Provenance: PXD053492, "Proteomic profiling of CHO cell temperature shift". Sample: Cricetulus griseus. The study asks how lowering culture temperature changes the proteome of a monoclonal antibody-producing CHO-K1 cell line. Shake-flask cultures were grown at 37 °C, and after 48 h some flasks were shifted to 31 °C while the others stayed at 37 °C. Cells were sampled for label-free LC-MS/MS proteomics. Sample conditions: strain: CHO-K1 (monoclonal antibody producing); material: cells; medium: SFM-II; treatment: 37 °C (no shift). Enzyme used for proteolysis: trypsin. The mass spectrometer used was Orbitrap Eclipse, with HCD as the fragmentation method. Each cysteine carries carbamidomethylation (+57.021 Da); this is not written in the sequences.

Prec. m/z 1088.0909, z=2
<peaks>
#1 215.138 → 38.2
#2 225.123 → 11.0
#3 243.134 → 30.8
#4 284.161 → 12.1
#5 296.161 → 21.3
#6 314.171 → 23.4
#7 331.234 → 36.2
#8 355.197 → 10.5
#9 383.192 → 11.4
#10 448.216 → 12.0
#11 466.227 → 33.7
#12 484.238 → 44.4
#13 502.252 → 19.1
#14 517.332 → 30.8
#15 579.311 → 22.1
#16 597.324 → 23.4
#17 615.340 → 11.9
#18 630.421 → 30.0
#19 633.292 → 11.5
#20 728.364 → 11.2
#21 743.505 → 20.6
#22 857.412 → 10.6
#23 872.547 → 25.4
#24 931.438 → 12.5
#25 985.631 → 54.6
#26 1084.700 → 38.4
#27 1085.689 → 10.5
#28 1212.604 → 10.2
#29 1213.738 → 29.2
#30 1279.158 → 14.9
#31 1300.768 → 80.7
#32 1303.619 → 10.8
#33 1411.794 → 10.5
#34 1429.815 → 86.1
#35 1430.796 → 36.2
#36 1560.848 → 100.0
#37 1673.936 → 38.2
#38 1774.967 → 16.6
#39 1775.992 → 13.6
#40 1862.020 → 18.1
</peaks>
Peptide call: EIASTLMESEVLEILSVLAK
Est. probability: 99%
Molecular formula: C96H167N21O33S
Calculated monoisotopic mass: 2174.1756 Da
Precursor error: -3.8 ppm
Bond coverage: 15 of 19
Precursor neutral mass: 2174.167 Da
Marked peaks: 215.138 a2, 225.123 b2-H2O, 243.134 b2, 296.161 b3-H2O, 314.171 b3, 331.234 y3, 383.192 b4-H2O, 484.238 b5-H2O, 502.252 b5, 517.332 y5, 597.324 b6-H2O, 615.340 b6, 630.421 y6, 728.364 b7-H2O, 743.505 y7, 857.412 b8-H2O, 872.547 y8, 985.631 y9, 1084.700 y10, 1213.738 y11, 1300.768 y12, 1411.794 y13-H2O, 1429.815 y13, 1560.848 y14, 1673.936 y15, 1774.967 y16, 1862.020 y17